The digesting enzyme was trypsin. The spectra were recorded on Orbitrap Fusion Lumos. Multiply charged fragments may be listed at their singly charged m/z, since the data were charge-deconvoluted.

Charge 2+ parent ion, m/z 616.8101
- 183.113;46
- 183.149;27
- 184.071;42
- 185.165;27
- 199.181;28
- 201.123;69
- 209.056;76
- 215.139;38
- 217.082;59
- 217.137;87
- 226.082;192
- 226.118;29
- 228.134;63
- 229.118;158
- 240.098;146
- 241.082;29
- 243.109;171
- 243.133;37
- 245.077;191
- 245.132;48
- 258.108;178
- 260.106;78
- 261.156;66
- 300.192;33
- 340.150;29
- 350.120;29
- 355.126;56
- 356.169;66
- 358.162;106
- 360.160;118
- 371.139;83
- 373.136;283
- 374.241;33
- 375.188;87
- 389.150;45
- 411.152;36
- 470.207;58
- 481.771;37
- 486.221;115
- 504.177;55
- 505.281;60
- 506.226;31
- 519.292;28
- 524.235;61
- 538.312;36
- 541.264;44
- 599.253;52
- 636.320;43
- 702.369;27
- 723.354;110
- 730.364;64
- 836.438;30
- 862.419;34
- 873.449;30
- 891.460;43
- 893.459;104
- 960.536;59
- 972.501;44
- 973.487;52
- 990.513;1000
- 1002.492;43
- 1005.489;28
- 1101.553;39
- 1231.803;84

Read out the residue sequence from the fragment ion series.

The precursor, m/z 616.8101 with charge state 2+, has neutral mass 1231.606 Da.

The y ions, taken from the C-terminus, build up from water plus a proton (19.018):
y2 261.156: +242.138 = a gap that may be E + L/I, or K + N (this step gives no order)
y3 374.241: +113.085 = L/I
y4 505.281: +131.040 = M
y5 636.320: +131.039 = M
y6 723.354: +87.034 = S
y7 836.438: +113.084 = L/I
y8 893.459: +57.021 = G
y9 990.513: +97.054 = P
Remaining mass between the last y ion and MH+: 242.10 = a gap that may be N + Q (this step gives no order)

Sequence with mass gaps: [242.10 Da]PGLSMML[242.138 Da]. L = Leu or Ile.

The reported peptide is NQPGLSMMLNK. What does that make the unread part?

The gap of 242.10 is NQ, calculated 242.102.
The gap of 242.138 is NK, calculated 242.138.
Total: 1231.605 Da calculated, 1231.606 Da from the precursor.

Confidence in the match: 99%
Fragment matches:
226.082 b2-NH3
243.109 b2
261.156 y2
350.120 SMM internal
374.241 y3
505.281 y4
636.320 y5
723.354 y6
836.438 y7
893.459 y8
972.501 y9-H2O
973.487 y9-NH3
990.513 y9
1101.553 y10-NH3